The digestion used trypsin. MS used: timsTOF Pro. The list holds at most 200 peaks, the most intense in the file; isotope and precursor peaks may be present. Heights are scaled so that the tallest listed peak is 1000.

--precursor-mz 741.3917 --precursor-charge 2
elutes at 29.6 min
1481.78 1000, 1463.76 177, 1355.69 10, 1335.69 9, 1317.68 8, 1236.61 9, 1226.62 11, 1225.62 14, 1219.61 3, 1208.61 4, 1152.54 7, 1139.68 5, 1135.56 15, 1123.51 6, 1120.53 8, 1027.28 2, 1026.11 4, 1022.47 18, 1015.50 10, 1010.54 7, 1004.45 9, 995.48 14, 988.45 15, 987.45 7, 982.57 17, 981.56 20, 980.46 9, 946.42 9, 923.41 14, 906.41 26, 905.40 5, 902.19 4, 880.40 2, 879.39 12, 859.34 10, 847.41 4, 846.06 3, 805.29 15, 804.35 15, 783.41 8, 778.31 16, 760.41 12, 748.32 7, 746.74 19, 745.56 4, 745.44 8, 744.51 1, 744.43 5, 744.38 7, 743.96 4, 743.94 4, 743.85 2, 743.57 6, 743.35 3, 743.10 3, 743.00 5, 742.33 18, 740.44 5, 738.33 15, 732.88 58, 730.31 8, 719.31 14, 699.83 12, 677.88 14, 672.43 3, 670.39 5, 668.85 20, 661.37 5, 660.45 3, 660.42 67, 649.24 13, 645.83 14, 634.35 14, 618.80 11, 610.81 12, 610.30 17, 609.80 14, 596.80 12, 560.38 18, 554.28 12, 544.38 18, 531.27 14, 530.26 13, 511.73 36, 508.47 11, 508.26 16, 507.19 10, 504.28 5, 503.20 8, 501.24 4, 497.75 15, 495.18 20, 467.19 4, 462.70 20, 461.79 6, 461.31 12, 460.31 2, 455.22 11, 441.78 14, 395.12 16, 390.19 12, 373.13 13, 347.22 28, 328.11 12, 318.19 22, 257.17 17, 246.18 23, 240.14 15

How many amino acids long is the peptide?
The peptide is 13 residues long.

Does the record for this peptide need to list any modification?
No reportable modification.

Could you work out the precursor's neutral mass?
Taking the proton mass 1.00728 off the m/z and then multiplying by 2 gives 1480.769 Da.

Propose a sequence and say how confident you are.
{"KQDEGTYTVITVK": "very high"}

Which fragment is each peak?
246.18 (y2), 460.31 (y4), 660.42 (y6), 981.56 (y9), 1225.62 (y11), 257.17 (b2), 923.41 (b8), 1022.47 (b9), 511.73 (b9^2), 1135.56 (b10), 1236.61 (b11), 618.80 (b11^2), 1335.69 (b12), 1208.61 (y11-17), 804.35 (b7-18), 905.40 (b8-18), 1004.45 (b9-18), 609.80 (b11-18^2), 610.30 (b11-17^2), 1317.68 (b12-18), 732.88 (p-17^2), 1481.78 (p), 982.57 (y9 isotope), 1226.62 (y11 isotope)

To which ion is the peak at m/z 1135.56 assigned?
At m/z 1135.56 the ion is b10, which denotes the first 10 residues (KQDEGTYTVI), charge 1+.

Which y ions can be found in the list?
y2, y4, y6, y9 and y11.